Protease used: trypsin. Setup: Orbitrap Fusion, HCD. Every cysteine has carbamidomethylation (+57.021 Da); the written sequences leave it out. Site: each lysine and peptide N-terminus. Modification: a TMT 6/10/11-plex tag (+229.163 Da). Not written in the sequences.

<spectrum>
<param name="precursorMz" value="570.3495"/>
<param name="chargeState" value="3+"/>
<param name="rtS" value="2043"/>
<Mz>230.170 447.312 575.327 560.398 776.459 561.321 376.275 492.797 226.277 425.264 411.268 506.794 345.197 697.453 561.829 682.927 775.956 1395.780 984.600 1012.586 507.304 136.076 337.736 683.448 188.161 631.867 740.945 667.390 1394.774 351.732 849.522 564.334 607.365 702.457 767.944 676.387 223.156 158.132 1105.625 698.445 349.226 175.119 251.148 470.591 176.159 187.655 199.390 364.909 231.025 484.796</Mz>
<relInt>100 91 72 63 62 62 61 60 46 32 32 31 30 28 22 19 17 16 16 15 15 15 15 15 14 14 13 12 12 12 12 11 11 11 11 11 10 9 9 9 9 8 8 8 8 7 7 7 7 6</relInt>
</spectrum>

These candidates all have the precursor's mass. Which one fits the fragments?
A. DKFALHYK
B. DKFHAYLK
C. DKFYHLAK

The answer is C.

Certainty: confident
Peak annotations: 136.076 = immonium Y, 223.156 = int(HL-CO), 230.170 = whole tag, 251.148 = int(HL), 345.197 = b(1), 349.226 = y(4)^2, 351.732 = b(2)^2, 376.275 = y(1), 425.264 = b(3)^2, 447.312 = y(2), 506.794 = b(4)^2, 560.398 = y(3), 575.327 = b(5)^2, 631.867 = b(6)^2, 667.390 = b(7)^2, 682.927 = y(7)^2, 697.453 = y(4), 702.457 = b(2), 849.522 = b(3), 1012.586 = b(4)